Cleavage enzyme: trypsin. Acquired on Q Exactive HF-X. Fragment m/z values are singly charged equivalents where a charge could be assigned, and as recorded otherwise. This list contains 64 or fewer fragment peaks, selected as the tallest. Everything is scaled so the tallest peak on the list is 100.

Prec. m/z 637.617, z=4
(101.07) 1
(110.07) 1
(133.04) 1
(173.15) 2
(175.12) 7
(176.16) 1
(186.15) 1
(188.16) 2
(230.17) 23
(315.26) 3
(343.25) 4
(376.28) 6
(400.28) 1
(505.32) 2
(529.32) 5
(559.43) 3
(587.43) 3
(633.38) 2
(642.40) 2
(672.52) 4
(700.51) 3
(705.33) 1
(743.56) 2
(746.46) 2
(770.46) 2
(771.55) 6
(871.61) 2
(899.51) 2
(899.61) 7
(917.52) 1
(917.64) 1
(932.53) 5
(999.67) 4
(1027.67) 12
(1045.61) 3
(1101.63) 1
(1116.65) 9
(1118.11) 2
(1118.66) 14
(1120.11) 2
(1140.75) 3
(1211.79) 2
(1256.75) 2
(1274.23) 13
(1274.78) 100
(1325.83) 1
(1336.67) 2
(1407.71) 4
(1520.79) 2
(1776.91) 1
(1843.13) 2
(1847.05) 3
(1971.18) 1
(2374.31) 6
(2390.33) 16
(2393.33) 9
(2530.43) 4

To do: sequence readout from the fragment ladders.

Converting the precursor at m/z 637.617 (4+) to neutral mass gives 2546.439 Da.

y ladder from the C-terminus, baseline water + proton = 19.018:
y1 175.12: +156.10 = R
y ion 705.33: +530.21 = a gap that this step does not resolve
y ion 1336.67: +631.34 = a gap that this step does not resolve
y ion 1407.71: +71.04 = A
y ion 1520.79: +113.08 = L/I
y ion 1776.91: +256.12 = a gap consistent with Q + Q
Last y -> MH+ (whole peptide): 770.54 = a gap that this step does not resolve

Start at 1.007 (a proton) and follow the b series from the N-terminus:
b1 587.43: +586.42 = K(+229.16) with the terminal +229.16
b2 700.51: +113.08 = L/I
b3 771.55: +71.04 = A
b4 899.61: +128.06 = Q
b5 1027.67: +128.06 = Q
b6 1140.75: +113.08 = L/I
b7 1211.79: +71.04 = A
b8 1325.83: +114.04 = N
b10 1843.13: +517.30 = possibly C(+57.02) + K(+229.16) (order not shown)
b11 1971.18: +128.05 = Q

From b 1971.18, y 175.12 and the neutral mass: 402.15 = a gap that this step does not resolve

What the steps support is (tmt)-K(tmt)LAQQLAN<gap 517.30>Q<gap 402.15>R; they leave the rest open. L = Leu or Ile.

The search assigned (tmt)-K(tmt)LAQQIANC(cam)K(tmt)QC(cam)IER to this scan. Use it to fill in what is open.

517.30 Da is C(cam)K(tmt), whose residues add up to 517.289.
402.15 Da is C(cam)IE, whose residues add up to 402.157.
Peptide mass: 2546.439 Da (calculated).

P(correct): 99%
Peak labels: {"175.12": "y(1)", "705.33": "y(5)", "1336.67": "y(8)", "1407.71": "y(9)", "1520.79": "y(10)", "1776.91": "y(12)", "587.43": "b(1)", "700.51": "b(2)", "771.55": "b(3)", "899.61": "b(4)", "1027.67": "b(5)", "1140.75": "b(6)", "1211.79": "b(7)", "1325.83": "b(8)", "1843.13": "b(10)", "1971.18": "b(11)", "559.43": "a(1)", "672.52": "a(2)", "743.56": "a(3)", "871.61": "a(4)", "999.67": "a(5)", "1274.23": "parent^2+", "101.07": "imm(Q)", "133.04": "imm(C(cam))", "230.17": "intact tag"}